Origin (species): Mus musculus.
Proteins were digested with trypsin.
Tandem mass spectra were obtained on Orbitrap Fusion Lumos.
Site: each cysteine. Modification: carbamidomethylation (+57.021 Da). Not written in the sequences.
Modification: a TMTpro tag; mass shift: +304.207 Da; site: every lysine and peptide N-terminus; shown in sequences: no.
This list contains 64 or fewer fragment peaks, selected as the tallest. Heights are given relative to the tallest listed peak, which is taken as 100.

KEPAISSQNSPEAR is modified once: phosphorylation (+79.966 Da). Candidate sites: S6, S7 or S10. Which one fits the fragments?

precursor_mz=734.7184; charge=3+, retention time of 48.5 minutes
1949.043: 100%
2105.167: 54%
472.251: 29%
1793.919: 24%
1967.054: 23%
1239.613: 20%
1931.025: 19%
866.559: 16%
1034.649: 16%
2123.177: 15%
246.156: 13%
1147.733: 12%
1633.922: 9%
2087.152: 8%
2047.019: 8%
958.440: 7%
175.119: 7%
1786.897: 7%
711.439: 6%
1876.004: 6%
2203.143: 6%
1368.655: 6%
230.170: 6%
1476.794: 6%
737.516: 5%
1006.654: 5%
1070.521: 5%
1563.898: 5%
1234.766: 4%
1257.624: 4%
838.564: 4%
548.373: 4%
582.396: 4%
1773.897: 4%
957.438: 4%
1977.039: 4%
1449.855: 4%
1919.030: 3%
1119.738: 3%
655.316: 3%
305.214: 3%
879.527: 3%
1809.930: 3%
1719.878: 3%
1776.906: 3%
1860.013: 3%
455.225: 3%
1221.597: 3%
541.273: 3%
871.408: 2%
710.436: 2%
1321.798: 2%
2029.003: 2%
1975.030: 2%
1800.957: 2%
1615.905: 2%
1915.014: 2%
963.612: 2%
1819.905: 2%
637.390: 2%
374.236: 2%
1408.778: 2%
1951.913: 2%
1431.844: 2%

Take b7 at 1321.798, b8 at 1449.855 and b9 at 1563.898: this evidence fits S10 and not S7. It is S10, and not S6, that fits b6 at 1234.766, b8 at 1449.855 and b9 at 1563.898. It sits on S10: KEPAISSQNS(ph)PEAR.

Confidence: 99%
Fragment annotation: 175.119 y1; 246.156 y2; 305.214 whole tag; 455.225 y4-NH3; 472.251 y4; 541.273 y5-H3PO4; 655.316 y6-H3PO4; 737.516 b1; 838.564 a2; 866.559 b2; 957.438 y9-H3PO4; 963.612 b3; 1006.654 a4; 1034.649 b4; 1070.521 y10-H3PO4; 1119.738 a5; 1147.733 b5; 1234.766 b6; 1321.798 b7; 1431.844 b8-H2O; 1449.855 b8; 1563.898 b9; 1809.930 b11-H2O